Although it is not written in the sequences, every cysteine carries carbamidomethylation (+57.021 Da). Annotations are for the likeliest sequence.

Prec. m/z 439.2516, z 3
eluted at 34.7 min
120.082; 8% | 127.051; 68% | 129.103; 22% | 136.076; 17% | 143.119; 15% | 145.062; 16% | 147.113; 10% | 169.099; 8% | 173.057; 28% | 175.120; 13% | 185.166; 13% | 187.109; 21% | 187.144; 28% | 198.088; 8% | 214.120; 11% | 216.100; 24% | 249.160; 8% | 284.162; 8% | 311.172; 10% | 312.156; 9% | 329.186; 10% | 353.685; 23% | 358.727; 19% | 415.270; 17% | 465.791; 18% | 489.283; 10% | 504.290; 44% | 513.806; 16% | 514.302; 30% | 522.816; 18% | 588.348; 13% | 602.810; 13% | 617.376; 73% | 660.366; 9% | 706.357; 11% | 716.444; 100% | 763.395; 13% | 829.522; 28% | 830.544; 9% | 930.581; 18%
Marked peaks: 147.113 = y1 +K; 504.290 = y4 +NSR; 617.376 = y5 +L; 716.444 = y6 +V; 358.727 = y6++; 829.522 = y7 +I; 415.270 = y7++; 930.581 = y8 +T; 465.791 = y8++; 522.816 = y9++ +N; 173.057 = b2 +GD; 129.103 = y1-H2O; 513.806 = y9-H2O++; 514.302 = y9-NH3++; 145.062 = a2; 198.088 = internal-NT-H2O; 214.120 = internal-VN; 216.100 = internal-NT; 311.172 = internal-NTI-H2O; 329.186 = internal-NTI
Peptide call: GDVNTIVLNSRK [confident, 99%]
Elemental formula: C55H98N18O19
Mass error: +5.6 ppm
Explained intensity: 62%
Cleavages seen: 8 of 11
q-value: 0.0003
Protein match: Galectin (LOC110085260, A0A6J0UNS3)
Measured neutral mass: 1314.733 Da
Residues the ladder does not order: G1-D2, N9-R11

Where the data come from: Species listed for the study: Anolis carolinensis and Pogona vitticeps. The sample: material: back skin. Digestion enzyme: trypsin. Spectra from Orbitrap Exploris 480, fragmentation method HCD.